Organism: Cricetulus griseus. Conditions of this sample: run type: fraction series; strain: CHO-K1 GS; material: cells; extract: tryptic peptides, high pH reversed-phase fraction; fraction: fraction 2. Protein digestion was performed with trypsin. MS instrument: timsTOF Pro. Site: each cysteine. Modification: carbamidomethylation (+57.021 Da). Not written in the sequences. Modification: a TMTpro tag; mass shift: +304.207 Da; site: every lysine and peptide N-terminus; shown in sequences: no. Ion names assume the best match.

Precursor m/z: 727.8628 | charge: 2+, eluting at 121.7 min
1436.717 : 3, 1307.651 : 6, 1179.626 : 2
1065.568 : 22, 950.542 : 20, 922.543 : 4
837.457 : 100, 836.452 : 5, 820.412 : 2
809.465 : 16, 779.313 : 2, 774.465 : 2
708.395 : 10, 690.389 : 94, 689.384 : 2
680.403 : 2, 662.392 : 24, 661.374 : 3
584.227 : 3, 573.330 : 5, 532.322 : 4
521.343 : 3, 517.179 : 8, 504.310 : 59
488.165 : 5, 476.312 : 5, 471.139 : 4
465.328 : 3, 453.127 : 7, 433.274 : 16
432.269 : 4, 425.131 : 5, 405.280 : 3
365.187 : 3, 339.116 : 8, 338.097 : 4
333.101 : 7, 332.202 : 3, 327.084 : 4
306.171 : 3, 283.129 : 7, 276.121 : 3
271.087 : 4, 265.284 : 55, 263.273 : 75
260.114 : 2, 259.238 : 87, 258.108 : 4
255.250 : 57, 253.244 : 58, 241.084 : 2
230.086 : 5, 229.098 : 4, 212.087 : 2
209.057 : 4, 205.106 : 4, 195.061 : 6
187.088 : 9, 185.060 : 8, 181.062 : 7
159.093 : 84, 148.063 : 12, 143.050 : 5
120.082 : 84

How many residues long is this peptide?
It contains 9 residues.

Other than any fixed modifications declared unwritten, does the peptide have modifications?
None to report.

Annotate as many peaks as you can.
120.08 = imm. F; 148.06 = y1; 159.09 = imm. W; 258.11 = y2-18; 276.12 = y2; 405.28 = a1; 433.27 = b1; 476.31 = a2; 488.17 = y4-17; 504.31 = b2; 662.39 = a3; 690.39 = b3; 809.47 = a4; 837.46 = b4; 922.54 = a5; 950.54 = b5; 1065.57 = b6

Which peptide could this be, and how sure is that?
QAWFIDNQE
Confidence: 99%
Close rivals: none found

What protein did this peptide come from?
Annexin (Anxa1, G3I5L3), residues 10 to 18; the same sequence is also encoded elsewhere (other genes: 1).